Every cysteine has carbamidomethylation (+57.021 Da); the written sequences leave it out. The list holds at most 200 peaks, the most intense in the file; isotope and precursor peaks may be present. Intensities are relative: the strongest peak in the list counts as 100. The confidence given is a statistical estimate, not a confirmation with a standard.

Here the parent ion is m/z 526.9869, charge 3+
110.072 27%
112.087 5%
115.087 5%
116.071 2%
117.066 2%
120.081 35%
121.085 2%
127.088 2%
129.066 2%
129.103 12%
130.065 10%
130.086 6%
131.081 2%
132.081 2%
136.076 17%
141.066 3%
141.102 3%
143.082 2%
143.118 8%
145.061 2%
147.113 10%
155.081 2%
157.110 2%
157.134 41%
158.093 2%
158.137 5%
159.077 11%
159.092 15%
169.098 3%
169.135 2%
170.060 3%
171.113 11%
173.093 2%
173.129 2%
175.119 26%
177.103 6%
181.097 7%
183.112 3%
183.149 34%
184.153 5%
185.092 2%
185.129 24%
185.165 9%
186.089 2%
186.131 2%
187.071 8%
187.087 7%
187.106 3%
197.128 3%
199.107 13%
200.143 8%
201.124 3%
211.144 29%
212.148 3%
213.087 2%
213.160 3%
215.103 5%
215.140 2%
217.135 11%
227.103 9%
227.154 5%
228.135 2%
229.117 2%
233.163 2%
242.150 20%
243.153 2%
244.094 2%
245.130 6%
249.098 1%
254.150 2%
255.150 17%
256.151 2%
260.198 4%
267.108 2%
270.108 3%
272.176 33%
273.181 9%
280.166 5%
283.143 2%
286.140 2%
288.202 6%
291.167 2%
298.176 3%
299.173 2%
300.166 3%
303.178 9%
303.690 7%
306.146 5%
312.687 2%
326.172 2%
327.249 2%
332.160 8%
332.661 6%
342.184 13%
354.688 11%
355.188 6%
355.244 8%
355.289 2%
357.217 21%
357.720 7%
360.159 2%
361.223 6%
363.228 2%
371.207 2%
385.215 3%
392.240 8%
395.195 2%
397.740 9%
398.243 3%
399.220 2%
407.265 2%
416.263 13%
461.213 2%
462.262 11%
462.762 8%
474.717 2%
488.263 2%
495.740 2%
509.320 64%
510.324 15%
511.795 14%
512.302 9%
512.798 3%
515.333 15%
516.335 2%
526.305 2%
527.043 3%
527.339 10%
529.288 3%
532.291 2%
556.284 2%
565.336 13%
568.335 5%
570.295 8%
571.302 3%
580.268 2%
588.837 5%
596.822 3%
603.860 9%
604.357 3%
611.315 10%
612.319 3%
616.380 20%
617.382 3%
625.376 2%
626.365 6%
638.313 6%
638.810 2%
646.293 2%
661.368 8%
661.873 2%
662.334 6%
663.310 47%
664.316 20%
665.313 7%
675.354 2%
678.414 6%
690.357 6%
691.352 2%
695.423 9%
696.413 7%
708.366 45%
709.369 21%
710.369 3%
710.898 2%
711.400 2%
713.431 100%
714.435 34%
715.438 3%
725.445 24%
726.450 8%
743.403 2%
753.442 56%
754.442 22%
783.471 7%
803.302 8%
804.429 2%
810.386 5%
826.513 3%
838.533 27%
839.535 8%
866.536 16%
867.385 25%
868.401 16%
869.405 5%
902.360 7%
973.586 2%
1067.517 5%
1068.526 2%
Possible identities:
* RVVPGPFLPTVLGAR | 99%
Calculated monoisotopic mass: 1577.9406 Da; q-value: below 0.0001; Species: Frankia alni; Neutral mass: 1577.939 Da; Residues whose order the peaks leave open: R1-V3, P4-G5, G13-A14
Peak identities: 112.09 is immonium R-NH3 | 120.08 is b2-NH3²⁺ | 157.11 is y1-H2O | 158.09 is y1-NH3 | 175.12 is y1 | 242.15 is int LGA | 243.15 is int LGA+i | 254.15 is int VPG | 280.17 is int PTV-H2O | 298.18 is int PTV | 303.18 is y3 | 303.69 is b6²⁺ | 327.25 is a3 | 355.24 is b3 | 357.22 is y7²⁺ | 357.72 is y7²⁺+i | 416.26 is y4 | 509.32 is b5 | 510.32 is b5+i | 515.33 is y5 | 516.34 is y5+i | 603.86 is y12-H2O²⁺ | 604.36 is y12-H2O²⁺+i | 616.38 is y6 | 617.38 is y6+i | 695.42 is y7-H2O | 696.41 is y7-NH3 | 713.43 is y7 | 714.44 is y7+i | 715.44 is y7+2i | 725.45 is a7 | 726.45 is a7+i | 753.44 is b7 | 754.44 is b7+i | 826.51 is y8 | 838.53 is a8 | 839.54 is a8+i | 866.54 is b8 | 973.59 is y9

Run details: This sample is of Frankia alni ACN14a origin. Sample details: strain: ACN14a. The protease used was trypsin. MS used: Q Exactive.